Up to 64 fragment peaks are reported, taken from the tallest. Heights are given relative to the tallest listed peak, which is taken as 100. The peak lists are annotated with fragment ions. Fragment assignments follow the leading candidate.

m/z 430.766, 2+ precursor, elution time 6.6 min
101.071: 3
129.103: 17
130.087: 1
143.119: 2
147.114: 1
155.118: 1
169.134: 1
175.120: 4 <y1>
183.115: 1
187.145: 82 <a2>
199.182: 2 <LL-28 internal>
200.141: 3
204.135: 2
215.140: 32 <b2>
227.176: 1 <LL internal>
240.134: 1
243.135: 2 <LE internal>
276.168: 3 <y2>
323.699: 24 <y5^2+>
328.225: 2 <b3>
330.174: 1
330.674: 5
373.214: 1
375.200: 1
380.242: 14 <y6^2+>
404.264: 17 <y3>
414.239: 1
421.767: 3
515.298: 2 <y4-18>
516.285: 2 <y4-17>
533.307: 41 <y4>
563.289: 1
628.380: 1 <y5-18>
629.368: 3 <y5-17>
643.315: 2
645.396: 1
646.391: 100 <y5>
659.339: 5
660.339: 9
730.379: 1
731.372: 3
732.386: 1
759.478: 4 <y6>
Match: TLLEKTR
Confidence in the match: very high, 99%
Mods: none | Molecular formula: C37H69N11O12 | Order not fixed by the main ion series: none

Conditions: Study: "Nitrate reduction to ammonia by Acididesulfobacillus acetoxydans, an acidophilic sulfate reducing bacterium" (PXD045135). The sample was obtained from Acididesulfobacillus acetoxydans. Digestion was done with trypsin. Spectra were recorded on Orbitrap Exploris 480 using HCD fragmentation.